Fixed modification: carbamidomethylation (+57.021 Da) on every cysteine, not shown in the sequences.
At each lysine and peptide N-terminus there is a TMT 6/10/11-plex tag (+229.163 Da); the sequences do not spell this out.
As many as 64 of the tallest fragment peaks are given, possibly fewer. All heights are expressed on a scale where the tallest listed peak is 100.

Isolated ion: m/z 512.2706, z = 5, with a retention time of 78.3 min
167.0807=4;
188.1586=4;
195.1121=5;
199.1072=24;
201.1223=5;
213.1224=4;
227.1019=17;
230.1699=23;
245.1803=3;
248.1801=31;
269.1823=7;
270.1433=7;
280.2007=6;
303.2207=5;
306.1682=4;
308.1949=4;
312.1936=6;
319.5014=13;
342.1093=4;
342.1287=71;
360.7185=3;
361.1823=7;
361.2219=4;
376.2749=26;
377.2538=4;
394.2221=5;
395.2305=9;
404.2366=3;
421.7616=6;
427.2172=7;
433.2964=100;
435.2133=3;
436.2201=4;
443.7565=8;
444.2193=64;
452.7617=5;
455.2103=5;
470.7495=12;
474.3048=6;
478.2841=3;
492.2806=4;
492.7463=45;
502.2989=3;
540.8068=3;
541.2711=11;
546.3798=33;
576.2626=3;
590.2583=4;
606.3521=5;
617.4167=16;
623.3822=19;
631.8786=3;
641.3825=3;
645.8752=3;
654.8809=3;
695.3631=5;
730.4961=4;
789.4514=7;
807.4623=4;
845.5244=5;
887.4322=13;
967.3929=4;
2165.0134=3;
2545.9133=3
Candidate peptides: {"GPRT[Phospho]PS[Phospho]PPPPIPEDIALGK": "99%"}
Calculated mass: 2556.3160 Da; Precursor mass error: +0.2 ppm; Backbone bonds with an ion: 9 of 18; Protein match: Zinc finger CCCH domain-containing protein 13 (ZC3H13, Q5T200); Measured neutral mass: 2556.317 Da; Residues the ladder does not order: G1-T4, P5-P8, P10-E13
Marked peaks:
167.0807=4 "unassigned";
188.1586=4 "unassigned";
195.1121=5 "internal-PP";
199.1072=24 "internal-PE-CO";
201.1223=5 "unassigned";
213.1224=4 "unassigned";
227.1019=17 "internal-PE";
230.1699=23 "whole tag";
245.1803=3 "unassigned";
248.1801=31 "unassigned";
269.1823=7 "unassigned";
270.1433=7 "unassigned";
280.2007=6 "unassigned";
303.2207=5 "unassigned";
306.1682=4 "unassigned";
308.1949=4 "internal-PPI";
312.1936=6 "b4-H3PO4++";
319.5014=13 "unassigned";
342.1093=4 "unassigned";
342.1287=71 "internal-PED";
360.7185=3 "b5-H3PO4++";
361.1823=7 "b4++";
361.2219=4 "unassigned";
376.2749=26 "y1";
377.2538=4 "unassigned";
394.2221=5 "unassigned";
395.2305=9 "unassigned";
404.2366=3 "unassigned";
421.7616=6 "unassigned";
427.2172=7 "unassigned";
433.2964=100 "y2";
435.2133=3 "unassigned";
436.2201=4 "unassigned";
443.7565=8 "unassigned";
444.2193=64 "b6-H3PO4++";
452.7617=5 "unassigned";
455.2103=5 "internal-IPED";
470.7495=12 "unassigned";
474.3048=6 "unassigned";
478.2841=3 "unassigned";
492.2806=4 "unassigned";
492.7463=45 "b7-H3PO4++";
502.2989=3 "internal-PPPPI";
540.8068=3 "unassigned";
541.2711=11 "b8-H3PO4++";
546.3798=33 "y3";
576.2626=3 "unassigned";
590.2583=4 "b8++";
606.3521=5 "unassigned";
617.4167=16 "y4";
623.3822=19 "b4-H3PO4";
631.8786=3 "unassigned";
641.3825=3 "y10++";
645.8752=3 "unassigned";
654.8809=3 "unassigned";
695.3631=5 "unassigned";
730.4961=4 "y5";
789.4514=7 "unassigned";
807.4623=4 "unassigned";
845.5244=5 "y6";
887.4322=13 "b6-H3PO4";
967.3929=4 "b6-H2O";
2165.0134=3 "b18-NH3";
2545.9133=3 "unassigned"

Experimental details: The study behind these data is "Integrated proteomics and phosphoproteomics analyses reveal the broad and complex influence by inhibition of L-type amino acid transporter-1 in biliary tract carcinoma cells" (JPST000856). Sample source (organism): Homo sapiens. Four biliary tract cancer cell lines were treated with the LAT1-specific inhibitor JPH203 to examine changes in protein expression and phosphorylation signalling. Treated and control samples of each cell line were labelled with tandem mass tags and analysed as whole proteome and as IMAC-enriched phosphoproteome, each labelled set split into several fractions. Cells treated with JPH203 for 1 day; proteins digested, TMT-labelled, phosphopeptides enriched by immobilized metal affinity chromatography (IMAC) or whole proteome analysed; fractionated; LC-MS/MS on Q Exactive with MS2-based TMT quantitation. Experimental condition: strain: KKU-100; material: biliary tract cancer cells; extract: IMAC phosphopeptide enrichment. The protease here was trypsin. Instrument: Q Exactive.